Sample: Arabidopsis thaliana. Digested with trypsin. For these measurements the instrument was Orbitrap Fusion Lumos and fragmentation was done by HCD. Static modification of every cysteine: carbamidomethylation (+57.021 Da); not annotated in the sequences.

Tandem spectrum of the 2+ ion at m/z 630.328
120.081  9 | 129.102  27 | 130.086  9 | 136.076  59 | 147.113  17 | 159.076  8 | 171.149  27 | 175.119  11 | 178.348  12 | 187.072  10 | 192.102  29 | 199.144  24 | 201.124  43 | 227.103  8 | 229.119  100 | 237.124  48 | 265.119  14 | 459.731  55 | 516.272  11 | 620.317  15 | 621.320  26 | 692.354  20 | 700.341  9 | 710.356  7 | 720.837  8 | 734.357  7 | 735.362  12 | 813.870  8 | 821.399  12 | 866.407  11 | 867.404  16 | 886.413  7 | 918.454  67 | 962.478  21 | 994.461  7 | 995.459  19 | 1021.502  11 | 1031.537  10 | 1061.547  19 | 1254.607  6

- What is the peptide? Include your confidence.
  {"VELPEANSSVSK": "very strong, 99%"}

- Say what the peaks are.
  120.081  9 ? | 129.102  27 y1-H2O | 130.086  9 y1-NH3 | 136.076  59 ? | 147.113  17 y1 | 159.076  8 ? | 171.149  27 ? | 175.119  11 ? | 178.348  12 ? | 187.072  10 ? | 192.102  29 ? | 199.144  24 ? | 201.124  43 a2 | 227.103  8 int PE | 229.119  100 b2 | 237.124  48 ? | 265.119  14 ? | 459.731  55 y9 2+ | 516.272  11 y10 2+ | 620.317  15 ? | 621.320  26 y6 | 692.354  20 y7 | 700.341  9 ? | 710.356  7 ? | 720.837  8 ? | 734.357  7 ? | 735.362  12 b7-H2O | 813.870  8 ? | 821.399  12 y8 | 866.407  11 ? | 867.404  16 ? | 886.413  7 ? | 918.454  67 y9 | 962.478  21 ? | 994.461  7 ? | 995.459  19 ? | 1021.502  11 ? | 1031.537  10 y10 | 1061.547  19 ? | 1254.607  6 ?

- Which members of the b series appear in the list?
  b2.

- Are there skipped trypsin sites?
  Zero missed sites.

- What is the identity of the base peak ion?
  Identity of m/z 229.119: b2 - the first 2 residues (VE), charge 1+.

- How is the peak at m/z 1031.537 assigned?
  m/z: 1031.537 | Ion: y10 | Description: the last 10 residues (LPEANSSVSK), charge 1+